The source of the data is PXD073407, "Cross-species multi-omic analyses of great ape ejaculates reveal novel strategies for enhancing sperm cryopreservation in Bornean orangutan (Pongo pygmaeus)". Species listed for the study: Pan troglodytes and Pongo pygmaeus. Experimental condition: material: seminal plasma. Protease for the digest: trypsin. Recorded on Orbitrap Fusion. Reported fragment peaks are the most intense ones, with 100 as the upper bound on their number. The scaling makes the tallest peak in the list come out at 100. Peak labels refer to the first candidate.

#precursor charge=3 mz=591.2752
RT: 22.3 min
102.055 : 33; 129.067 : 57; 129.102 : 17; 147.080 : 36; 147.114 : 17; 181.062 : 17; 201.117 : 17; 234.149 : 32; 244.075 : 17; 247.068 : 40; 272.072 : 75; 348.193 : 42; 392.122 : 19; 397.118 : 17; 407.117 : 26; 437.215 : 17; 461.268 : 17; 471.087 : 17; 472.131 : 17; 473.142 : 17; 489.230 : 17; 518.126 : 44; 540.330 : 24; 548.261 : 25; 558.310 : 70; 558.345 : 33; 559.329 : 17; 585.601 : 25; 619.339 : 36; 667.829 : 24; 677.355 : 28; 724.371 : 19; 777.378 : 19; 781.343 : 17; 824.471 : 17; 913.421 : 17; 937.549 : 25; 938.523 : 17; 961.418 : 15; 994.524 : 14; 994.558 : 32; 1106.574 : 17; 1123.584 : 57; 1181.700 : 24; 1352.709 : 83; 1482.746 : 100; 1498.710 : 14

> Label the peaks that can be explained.
102.055: a1 | 129.102: y1-H2O | 147.114: y1 | 234.149: y2 | 272.072: b2-H2O | 348.193: y3 | 461.268: y4 | 548.261: y14(3+) | 585.601: prec-NH3(3+) | 667.829: y12-NH3(2+) | 994.558: y9 | 1106.574: y10-NH3 | 1123.584: y10 | 1482.746: y13

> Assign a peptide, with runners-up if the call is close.
EC(+57.02)MDLEGNKHPINSK
Probability correct: 0.99
Runners-up: nothing close